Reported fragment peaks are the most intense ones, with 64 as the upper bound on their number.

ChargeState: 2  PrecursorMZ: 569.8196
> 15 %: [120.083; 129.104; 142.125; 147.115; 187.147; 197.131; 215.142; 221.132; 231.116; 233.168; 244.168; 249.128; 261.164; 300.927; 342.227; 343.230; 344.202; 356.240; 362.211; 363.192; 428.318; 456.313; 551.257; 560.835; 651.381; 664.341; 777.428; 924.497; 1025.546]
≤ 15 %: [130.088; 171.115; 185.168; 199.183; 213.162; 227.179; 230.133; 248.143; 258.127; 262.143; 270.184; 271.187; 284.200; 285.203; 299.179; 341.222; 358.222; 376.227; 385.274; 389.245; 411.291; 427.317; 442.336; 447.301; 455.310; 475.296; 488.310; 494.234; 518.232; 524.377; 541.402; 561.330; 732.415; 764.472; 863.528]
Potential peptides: {"ITFILGMTDK": "99%"}
Mods: none; Elemental formula: C52H87N11O15S; Calculated mass: 1137.6104 Da; From protein: ATP-dependent helicase/deoxyribonuclease subunit B (addB, A0A7Z8G3S2); Location: 632-641; Measured neutral mass: 1137.625 Da
Assignments:
| m/z | ion |
|---|---|
| 120.08 | F immonium |
| 129.10 | y1-H2O+ |
| 130.09 | y1-NH3+ |
| 147.12 | y1+ |
| 171.12 | internal LG |
| 187.15 | a2+ |
| 197.13 | b2-H2O+ |
| 199.18 | internal IL-CO |
| 215.14 | b2+ |
| 221.13 | internal TF-CO |
| 227.18 | internal IL |
| 231.12 | internal TF-H2O |
| 233.17 | internal FI-CO |
| 249.13 | internal TF |
| 261.16 | internal FI |
| 262.14 | y2+ |
| 284.20 | internal ILG |
| 344.20 | b3-H2O+ |
| 362.21 | b3+ |
| 363.19 | y3+ |
| 447.30 | a4+ |
| 475.30 | b4+ |
| 494.23 | y4+ |
| 551.26 | y5+ |
| 664.34 | y6+ |
| 777.43 | y7+ |
| 924.50 | y8+ |
| 1025.55 | y9+ |

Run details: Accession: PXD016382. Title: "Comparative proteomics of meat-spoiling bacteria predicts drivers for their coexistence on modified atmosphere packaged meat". Proteins were subjected to digestion with trypsin. The spectra come from Q Exactive HF-X, and fragmentation was by HCD.